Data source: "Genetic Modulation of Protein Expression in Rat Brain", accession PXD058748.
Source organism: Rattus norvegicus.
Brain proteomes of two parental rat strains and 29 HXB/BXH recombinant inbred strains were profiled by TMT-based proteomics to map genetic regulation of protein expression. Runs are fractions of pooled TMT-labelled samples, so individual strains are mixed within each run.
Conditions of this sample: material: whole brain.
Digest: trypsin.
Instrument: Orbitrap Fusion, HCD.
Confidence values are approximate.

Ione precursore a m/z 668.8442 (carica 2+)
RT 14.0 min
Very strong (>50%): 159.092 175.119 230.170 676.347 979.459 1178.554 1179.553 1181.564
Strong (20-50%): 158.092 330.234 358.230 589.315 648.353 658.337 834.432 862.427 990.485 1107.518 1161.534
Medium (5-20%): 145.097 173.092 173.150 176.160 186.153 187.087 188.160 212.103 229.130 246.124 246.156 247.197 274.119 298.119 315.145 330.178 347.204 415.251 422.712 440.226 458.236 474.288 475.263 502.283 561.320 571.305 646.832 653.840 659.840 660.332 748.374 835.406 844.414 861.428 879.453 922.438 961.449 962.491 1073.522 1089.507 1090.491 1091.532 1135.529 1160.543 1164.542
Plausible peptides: {"(tmt)-QGSSSWQTAR": 0.99}
Modified residues: a TMT 6/10/11-plex tag on the N-terminus | Chemical formula: C53[13C]4H90N17[15N]O19 | Share of listed intensity explained: 66% | Bond coverage: 9 of 9 | Precursor neutral mass: 1335.674 Da
Matched peaks: 175.119: y1 | 246.156: y2 | 347.204: y3 | 475.263: y4 | 748.374: y6 | 835.406: y7 | 922.438: y8 | 979.459: y9 | 358.230: b1 | 415.251: b2 | 502.283: b3 | 589.315: b4 | 676.347: b5 | 862.427: b6 | 990.485: b7 | 1091.532: b8 | 158.092: y1-NH3 | 229.130: y2-NH3 | 330.178: y3-NH3 | 458.236: y4-NH3 | 961.449: y9-H2O | 571.305: b4-H2O | 658.337: b5-H2O | 844.414: b6-H2O | 1073.522: b8-H2O | 330.234: a1 | 474.288: a3 | 561.320: a4 | 648.353: a5 | 834.432: a6 | 962.491: a7 | 659.840: p-H2O(2+) | 660.332: p-NH3(2+) | 145.097: TA-CO internal | 173.092: TA internal | 246.124: SW-CO internal | 274.119: SW internal | 315.145: WQ internal | 159.092: W immonium | 230.170: tag ion